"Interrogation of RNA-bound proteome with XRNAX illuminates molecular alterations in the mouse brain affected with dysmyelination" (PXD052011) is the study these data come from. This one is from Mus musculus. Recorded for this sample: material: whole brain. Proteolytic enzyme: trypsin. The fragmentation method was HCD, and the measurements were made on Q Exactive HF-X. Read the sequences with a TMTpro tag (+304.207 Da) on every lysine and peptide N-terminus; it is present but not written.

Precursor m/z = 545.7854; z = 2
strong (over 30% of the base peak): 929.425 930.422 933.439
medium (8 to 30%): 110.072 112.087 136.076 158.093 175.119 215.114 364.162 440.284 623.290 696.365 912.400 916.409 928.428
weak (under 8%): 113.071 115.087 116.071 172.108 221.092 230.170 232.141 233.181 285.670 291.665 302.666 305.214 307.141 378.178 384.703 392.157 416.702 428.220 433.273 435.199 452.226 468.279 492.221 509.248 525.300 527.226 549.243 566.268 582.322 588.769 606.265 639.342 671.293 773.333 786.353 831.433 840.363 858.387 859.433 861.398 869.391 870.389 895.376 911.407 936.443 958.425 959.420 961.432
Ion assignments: 112.09 imm. R-NH3, 136.08 imm. Y, 158.09 y1-NH3+, 175.12 y1+, 215.11 y2-NH3+, 232.14 y2+, 305.21 intact tag, 378.18 y3-NH3+, 435.20 y4-NH3+, 440.28 a1+, 452.23 y4+, 468.28 b1+, 492.22 y5-NH3+, 509.25 y5+, 525.30 b2+, 549.24 y6-NH3+, 566.27 y6+, 582.32 b3+, 606.27 y7-NH3+, 623.29 y7+, 639.34 b4+, 696.37 b5+, 831.43 a6+, 859.43 b6+
Assignment: YGGGGYGR
How sure: 0.99
Formula: C42[13C]7H72N12[15N]2O14
Share of listed intensity explained: 30%
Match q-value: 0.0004
Organism: Mus musculus
Precursor neutral mass: 1089.556 Da